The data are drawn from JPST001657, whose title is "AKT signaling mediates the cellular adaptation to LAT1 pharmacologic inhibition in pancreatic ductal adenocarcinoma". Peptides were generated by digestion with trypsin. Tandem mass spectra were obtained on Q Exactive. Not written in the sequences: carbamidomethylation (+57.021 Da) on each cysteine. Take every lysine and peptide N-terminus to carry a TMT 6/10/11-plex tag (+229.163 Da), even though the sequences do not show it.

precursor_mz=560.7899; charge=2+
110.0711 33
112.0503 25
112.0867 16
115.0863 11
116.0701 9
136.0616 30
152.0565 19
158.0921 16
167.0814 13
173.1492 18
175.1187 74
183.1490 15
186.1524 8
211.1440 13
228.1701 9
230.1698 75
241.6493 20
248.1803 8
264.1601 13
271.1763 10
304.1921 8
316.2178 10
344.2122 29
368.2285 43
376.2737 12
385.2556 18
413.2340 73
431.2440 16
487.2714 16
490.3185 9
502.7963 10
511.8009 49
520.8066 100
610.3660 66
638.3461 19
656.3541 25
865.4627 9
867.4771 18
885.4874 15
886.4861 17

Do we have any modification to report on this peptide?
Yes, it is modified: phosphorylation on S2.

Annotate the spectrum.
intact tag = 230.1698, y1 = 175.1187, b2-H3PO4 = 413.2340, y5 = 610.3660, precursor-H3PO4²⁺ = 511.8009, y3-NH3 = 368.2285, b1 = 344.2122, b4-H3PO4 = 638.3461, y3 = 385.2556, y1-NH3 = 158.0921, immonium R-NH3 = 112.0867, internal-PL-CO = 183.1490, internal-PL = 211.1440, a1 = 316.2178, y2-NH3 = 271.1763

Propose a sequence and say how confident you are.
NS[+79.9663]PQPLR (almost certain, 99%)

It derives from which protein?
Isoform 2 of Serine/threonine-protein kinase TAO2 (TAOK2, Q9UL54-2), residues 1001 to 1007.

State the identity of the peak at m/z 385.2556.
The ion observed at m/z 385.2556 is y3. It represents the last 3 residues (PLR), charge 1+.

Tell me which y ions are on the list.
y1, y3 and y5.

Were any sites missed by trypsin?
None were missed.